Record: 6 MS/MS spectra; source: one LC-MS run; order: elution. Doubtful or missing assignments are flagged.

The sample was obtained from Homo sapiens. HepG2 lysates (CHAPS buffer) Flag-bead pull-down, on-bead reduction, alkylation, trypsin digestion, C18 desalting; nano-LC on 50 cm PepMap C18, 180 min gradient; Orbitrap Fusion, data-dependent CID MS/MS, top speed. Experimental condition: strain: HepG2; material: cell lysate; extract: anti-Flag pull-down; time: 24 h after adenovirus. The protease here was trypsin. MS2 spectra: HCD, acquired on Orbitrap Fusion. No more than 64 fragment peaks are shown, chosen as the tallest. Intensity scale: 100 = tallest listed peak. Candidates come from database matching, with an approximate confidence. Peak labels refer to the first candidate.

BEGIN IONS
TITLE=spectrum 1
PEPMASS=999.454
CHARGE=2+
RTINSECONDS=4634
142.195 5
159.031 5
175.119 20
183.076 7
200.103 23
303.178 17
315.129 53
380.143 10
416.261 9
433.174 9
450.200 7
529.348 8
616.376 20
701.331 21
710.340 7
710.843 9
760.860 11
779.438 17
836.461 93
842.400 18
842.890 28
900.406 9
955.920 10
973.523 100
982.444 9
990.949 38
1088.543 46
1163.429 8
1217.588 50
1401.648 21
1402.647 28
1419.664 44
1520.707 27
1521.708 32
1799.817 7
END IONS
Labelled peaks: 175.119 y1; 303.178 y2; 416.261 y3; 529.348 y4; 616.376 y5; 779.438 y6; 836.461 y7; 973.523 y8; 1088.543 y9; 1217.588 y10; 1419.664 y11; 710.340 y11 2+; 1520.707 y12; 760.860 y12 2+; 842.400 y13 2+; 200.103 b2; 315.129 b3; 1401.648 y11-H2O; 1402.647 y11-NH3; 701.331 y11-H2O 2+; 183.076 b2-NH3; 990.949 prec-NH3 2+; 380.143 internal-DYT; 433.174 internal-TW(ox)E; 710.843 y11 2+ iso1; 1521.708 y12 iso1
ID: AQDYTW(ox)EDHGYSLIQR
Reliability: 90%
Chemical formula: C88H124N24O30
Bonds covered: 14 of 15
Protein's organism: Homo sapiens
Order taken from the database: A1-Q2

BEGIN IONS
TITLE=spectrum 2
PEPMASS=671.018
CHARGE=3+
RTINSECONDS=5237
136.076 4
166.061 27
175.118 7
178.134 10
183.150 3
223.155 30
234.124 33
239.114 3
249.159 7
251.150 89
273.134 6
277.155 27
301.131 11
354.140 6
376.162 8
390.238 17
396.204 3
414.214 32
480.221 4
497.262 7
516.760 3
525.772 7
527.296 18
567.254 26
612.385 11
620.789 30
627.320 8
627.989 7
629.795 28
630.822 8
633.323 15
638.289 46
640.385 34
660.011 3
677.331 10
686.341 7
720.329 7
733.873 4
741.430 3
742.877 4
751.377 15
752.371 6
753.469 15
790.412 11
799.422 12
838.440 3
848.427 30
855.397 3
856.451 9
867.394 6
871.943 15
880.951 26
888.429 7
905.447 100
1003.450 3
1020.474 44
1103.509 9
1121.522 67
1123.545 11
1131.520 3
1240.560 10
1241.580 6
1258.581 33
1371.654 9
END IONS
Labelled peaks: 175.118 y1; 480.221 y3; 567.254 y4; 638.289 y5; 751.377 y6; 848.427 y7; 905.447 y8; 1020.474 y9; 1121.522 y10; 1258.581 y11; 629.795 y11 2+; 1371.654 y12; 686.341 y12 2+; 742.877 y13 2+; 799.422 y14 2+; 880.951 y15 2+; 633.323 y16 3+; 251.150 b2; 414.214 b3; 527.296 b4; 640.385 b5; 753.469 b6; 376.162 y2-NH3; 888.429 y8-NH3; 1003.450 y9-NH3; 1103.509 y10-H2O; 1240.560 y11-H2O; 620.789 y11-H2O 2+; 677.331 y12-H2O 2+; 733.873 y13-H2O 2+; 790.412 y14-H2O 2+; 871.943 y15-H2O 2+; 396.204 b3-H2O; 223.155 a2; 612.385 a5; 239.114 internal-HT; 249.159 internal-YL-CO; 273.134 internal-HY-CO; 277.155 internal-YL; 301.131 internal-HY; 354.140 internal-HTD; 390.238 internal-YLL; 136.076 imm Y
ID: LHYLLLHTDGPLASSW(diox)R
Reliability: 90%
Chemical formula: C92H139N25O26
Bonds covered: 15 of 16
Protein's organism: Homo sapiens
Order taken from the database: S15-W16

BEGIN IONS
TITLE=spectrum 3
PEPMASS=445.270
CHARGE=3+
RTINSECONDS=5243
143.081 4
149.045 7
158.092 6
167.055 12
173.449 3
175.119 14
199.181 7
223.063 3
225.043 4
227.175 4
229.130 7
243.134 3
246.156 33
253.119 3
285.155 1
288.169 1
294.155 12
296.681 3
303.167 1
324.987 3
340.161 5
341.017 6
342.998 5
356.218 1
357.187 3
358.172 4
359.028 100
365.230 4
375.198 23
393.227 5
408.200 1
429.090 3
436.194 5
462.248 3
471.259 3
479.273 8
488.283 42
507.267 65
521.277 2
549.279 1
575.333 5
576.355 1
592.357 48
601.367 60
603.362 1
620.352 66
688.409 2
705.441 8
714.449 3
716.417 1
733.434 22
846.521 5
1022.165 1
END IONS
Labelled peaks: 175.119 y1; 246.156 y2; 375.198 y3; 488.283 y4; 601.367 y5; 714.449 y6; 294.155 b2; 393.227 b3; 507.267 b4; 620.352 b5; 733.434 b6; 846.521 b7; 158.092 y1-NH3; 229.130 y2-NH3; 357.187 y3-H2O; 358.172 y3-NH3; 471.259 y4-NH3; 365.230 a3; 479.273 a4; 592.357 a5; 705.441 a6; 199.181 internal-LL-CO; 227.175 internal-LL; 243.134 internal-IE; 356.218 internal-LIE
ID: (cam)-VHVNLLLIEAR
Reliability: 30%
Lower-ranked matches: (cam)-VHVNLLLLEAR - 30%; VH(cam)VNLLLIEAR - 10%

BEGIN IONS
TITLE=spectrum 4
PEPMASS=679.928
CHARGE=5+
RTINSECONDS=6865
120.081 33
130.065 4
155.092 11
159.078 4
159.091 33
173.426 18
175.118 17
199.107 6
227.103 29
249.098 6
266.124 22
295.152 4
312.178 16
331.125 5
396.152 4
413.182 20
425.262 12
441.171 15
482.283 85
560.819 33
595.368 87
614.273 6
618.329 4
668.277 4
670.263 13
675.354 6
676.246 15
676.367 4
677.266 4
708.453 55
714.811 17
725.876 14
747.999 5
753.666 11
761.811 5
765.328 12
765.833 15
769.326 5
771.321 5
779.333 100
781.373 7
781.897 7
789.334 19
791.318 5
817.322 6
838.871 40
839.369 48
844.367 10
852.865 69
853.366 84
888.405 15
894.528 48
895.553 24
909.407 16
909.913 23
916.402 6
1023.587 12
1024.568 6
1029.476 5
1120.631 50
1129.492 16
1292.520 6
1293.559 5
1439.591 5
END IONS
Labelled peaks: 175.118 y1; 312.178 y2; 425.262 y3; 482.283 y4; 595.368 y5; 708.453 y6; 894.528 y7; 1120.631 y9; 560.819 y9 2+; 618.329 y10 2+; 675.354 y12 2+; 725.876 y13 2+; 266.124 b2; 676.246 b5; 789.334 b6; 888.405 b7; 714.811 b12 2+; 779.333 b13 2+; 852.865 b14 2+; 909.407 b15 2+; 295.152 y2-NH3; 249.098 b2-NH3; 771.321 b6-H2O; 1129.492 b20-H2O 2+; 159.078 internal-TG; 199.107 internal-PE-CO; 227.103 internal-PE; 331.125 internal-TGGD; 413.182 internal-PEW; 120.081 imm F; 159.091 imm W; 853.366 b14 2+ iso1; 909.913 b15 2+ iso1
ID: HQC(cam)SYLVGSH(cam)MAEFLQTGGDPEWLLGLHR
Reliability: 70%

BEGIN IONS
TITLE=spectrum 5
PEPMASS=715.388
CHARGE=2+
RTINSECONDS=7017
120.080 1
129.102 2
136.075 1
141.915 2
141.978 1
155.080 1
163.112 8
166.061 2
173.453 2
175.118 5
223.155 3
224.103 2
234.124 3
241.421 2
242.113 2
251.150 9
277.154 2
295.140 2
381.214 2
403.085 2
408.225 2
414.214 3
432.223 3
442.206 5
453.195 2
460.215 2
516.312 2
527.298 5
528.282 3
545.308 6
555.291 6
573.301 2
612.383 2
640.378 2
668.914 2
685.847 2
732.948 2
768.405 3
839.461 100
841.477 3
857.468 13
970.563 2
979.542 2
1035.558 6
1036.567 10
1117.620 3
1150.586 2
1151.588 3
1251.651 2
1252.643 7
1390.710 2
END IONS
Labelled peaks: 175.118 y1; 516.312 y4; 857.468 y7; 970.563 y8; 1117.620 y9; 155.080 b2; 242.113 b3; 460.215 b5; 573.301 b6; 839.461 y7-H2O; 224.103 b3-H2O; 295.140 b4-H2O; 442.206 b5-H2O; 555.291 b6-H2O; 432.223 a5; 545.308 a6; 120.080 imm F
ID: GPSAFIP(ox)VEEVLR
Reliability: 70%

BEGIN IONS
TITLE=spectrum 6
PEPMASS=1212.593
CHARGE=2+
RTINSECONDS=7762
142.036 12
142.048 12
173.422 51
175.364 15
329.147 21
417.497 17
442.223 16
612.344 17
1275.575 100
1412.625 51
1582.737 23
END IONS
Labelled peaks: 1275.575 y9; 1412.625 y10; 1582.737 y12; 329.147 b3; 442.223 b4; 612.344 b6
ID: VDNLAVVMGLHPD(cam)YFTSFWR
Reliability: 35%